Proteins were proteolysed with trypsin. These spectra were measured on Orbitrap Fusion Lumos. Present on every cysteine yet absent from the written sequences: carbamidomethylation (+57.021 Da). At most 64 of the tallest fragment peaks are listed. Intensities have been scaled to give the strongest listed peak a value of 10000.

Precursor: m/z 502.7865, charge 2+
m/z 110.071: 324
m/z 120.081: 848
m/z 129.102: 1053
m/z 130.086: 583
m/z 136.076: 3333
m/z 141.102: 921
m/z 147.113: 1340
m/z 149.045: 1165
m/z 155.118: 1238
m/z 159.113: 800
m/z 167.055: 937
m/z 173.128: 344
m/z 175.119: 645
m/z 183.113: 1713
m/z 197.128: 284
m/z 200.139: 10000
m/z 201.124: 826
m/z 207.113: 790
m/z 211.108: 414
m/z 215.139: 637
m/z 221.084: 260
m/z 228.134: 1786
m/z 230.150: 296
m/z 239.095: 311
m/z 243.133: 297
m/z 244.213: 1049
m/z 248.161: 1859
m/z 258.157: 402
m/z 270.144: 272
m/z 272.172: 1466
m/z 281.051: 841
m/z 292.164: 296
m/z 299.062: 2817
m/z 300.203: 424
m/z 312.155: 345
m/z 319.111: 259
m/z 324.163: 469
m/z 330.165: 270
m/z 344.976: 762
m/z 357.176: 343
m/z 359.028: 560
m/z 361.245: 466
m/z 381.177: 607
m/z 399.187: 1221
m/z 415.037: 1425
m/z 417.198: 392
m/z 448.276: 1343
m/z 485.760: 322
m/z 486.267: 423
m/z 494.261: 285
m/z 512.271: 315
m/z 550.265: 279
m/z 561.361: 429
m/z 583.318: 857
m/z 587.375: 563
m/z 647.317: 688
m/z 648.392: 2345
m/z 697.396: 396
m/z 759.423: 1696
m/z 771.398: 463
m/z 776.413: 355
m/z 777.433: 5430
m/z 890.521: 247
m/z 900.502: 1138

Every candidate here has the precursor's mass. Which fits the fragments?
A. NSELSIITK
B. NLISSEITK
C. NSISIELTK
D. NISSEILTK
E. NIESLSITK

Answer: E

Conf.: 99%
Annotation:
a2 200.14
y7 777.43
y6 648.39
y2 248.16
b2 228.13
internal SL-H2O 183.11
y7-H2O 759.42
y4 448.28
y1 147.11
y1-H2O 129.10
internal SL 201.12
internal IT 215.14
y1-NH3 130.09
y3 361.25
y5 561.36
b2-NH3 211.11
internal ESLS 417.20
internal IES-H2O 312.16
internal SL-CO 173.13
b3 357.18
internal IE 243.13
y2-H2O 230.15
internal IT-H2O 197.13
internal IES 330.17
y8 890.52